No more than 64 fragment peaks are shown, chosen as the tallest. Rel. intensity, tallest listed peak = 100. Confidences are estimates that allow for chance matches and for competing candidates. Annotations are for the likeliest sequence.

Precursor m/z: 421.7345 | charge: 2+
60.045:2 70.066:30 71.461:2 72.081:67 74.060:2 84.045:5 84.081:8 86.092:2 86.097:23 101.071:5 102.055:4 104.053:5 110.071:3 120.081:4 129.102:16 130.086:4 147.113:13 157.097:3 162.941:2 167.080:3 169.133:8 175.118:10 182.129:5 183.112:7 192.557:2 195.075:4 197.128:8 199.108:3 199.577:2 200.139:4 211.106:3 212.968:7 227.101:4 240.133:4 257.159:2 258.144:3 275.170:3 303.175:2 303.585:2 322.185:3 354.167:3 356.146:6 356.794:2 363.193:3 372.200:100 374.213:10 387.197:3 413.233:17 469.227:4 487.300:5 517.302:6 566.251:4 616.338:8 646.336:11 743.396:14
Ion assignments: 147.113 is y1, 275.170 is y2, 517.302 is y4, 646.336 is y5, 743.396 is y6, 372.200 is y6++, 197.128 is b2, 129.102 is y1-H2O, 130.086 is y1-NH3, 257.159 is y2-H2O, 258.144 is y2-NH3, 363.193 is y6-H2O++, 169.133 is a2, 199.108 is internal-PE-CO, 227.101 is internal-PE, 356.146 is internal-PEE, 469.227 is internal-PEEI, 70.066 is immonium P, 72.081 is immonium V, 84.045 is immonium E-H2O, 84.081 is immonium K-NH3, 86.097 is immonium L/I, 101.071 is immonium Q, 102.055 is immonium E
Possible peptides:
* VPEEIQK: 98%
Molecular formula: C37H63N9O13
Monoisotopic mass: 841.4545 Da
Error: -0.1 ppm
Matched intensity: 72%
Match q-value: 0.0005
Protein's organism: Bos taurus
Precursor neutral mass: 841.454 Da
Residues the ladder does not order: E4-I5

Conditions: The sample material stems from Bos taurus. The sample: strain: German Holstein; material: kidney cortex and medulla; medium: total mixed ration, 15% crude protein. Digestion of the proteins employed trypsin. Source instrument: Q Exactive HF.